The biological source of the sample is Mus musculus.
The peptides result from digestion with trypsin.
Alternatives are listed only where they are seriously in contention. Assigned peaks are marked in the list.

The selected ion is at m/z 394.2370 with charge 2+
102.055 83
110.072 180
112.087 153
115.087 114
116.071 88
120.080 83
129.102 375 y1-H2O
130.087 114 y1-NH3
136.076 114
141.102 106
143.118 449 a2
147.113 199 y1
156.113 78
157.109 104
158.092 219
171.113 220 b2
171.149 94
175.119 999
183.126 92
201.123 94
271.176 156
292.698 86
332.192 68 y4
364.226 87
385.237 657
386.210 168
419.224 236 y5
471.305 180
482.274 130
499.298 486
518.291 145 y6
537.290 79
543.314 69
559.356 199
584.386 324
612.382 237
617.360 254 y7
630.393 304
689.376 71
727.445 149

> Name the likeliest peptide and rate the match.
AVVVSGAGK [confident]

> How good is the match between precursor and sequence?
That is an error of -0.6 ppm, since the calculated m/z is 394.2373.